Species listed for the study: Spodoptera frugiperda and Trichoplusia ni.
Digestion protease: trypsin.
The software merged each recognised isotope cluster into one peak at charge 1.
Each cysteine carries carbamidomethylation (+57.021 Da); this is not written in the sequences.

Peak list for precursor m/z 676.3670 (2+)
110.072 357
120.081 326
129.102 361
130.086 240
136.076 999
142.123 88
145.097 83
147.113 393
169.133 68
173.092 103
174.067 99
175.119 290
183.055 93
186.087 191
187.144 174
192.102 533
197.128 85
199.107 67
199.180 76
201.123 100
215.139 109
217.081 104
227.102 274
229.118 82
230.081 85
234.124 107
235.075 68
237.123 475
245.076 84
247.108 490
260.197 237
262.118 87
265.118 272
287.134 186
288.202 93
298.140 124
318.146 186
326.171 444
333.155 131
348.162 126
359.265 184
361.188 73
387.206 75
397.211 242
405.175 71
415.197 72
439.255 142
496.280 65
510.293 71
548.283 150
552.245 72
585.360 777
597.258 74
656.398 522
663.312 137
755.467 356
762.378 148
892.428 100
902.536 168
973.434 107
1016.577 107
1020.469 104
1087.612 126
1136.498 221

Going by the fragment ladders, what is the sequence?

Taking the precursor at m/z 676.3670 with its charge of 2+, we get a neutral mass of 1350.719 Da.

y ions in order from the C-terminus, measured from water plus a proton (19.018):
y1 147.113: +128.095 = K
y2 260.197: +113.084 = L/I
y3 359.265: +99.068 = V
y5 585.360: +226.095 = possibly E + P (order not shown)
y6 656.398: +71.038 = A
y7 755.467: +99.069 = V
y8 902.536: +147.069 = F
y9 1016.577: +114.041 = N
y10 1087.612: +71.035 = A
Gap from the last y ion to MH+: 264.11 = possibly T + Y (order not shown)

Sequence with mass gaps: <264.11>ANFVA<226.095>VLK. L stands for leucine or isoleucine, which have the same mass.

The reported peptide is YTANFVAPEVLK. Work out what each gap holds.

- YT: calculated 264.111, observed 264.11
- PE: calculated 226.095, observed 226.095
Whole peptide: calculated 1350.718 Da, measured 1350.719.

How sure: 99%
Fragment assignments: 136.076 -> Y immonium, 585.360 -> y5, 656.398 -> y6, 247.108 -> b2-H2O, 237.123 -> a2, 326.171 -> internal-PEV, 147.113 -> y1, 129.102 -> y1-H2O, 755.467 -> y7, 120.081 -> F immonium, 227.102 -> internal-PE, 265.118 -> b2, 397.211 -> internal-VAPE, 130.086 -> y1-NH3, 260.197 -> y2, 186.087 -> internal-AN, 287.134 -> internal-TAN, 318.146 -> b3-H2O, 359.265 -> y3, 902.536 -> y8, 439.255 -> internal-PEVL, 333.155 -> internal-ANF, 1087.612 -> y10, 298.140 -> internal-APE, 234.124 -> internal-NF-CO, 1016.577 -> y9, 173.092 -> internal-TA, 201.123 -> internal-EV-CO, 262.118 -> internal-NF, 145.097 -> internal-TA-CO, 229.118 -> internal-EV, 361.188 -> internal-NFV, 199.107 -> internal-PE-CO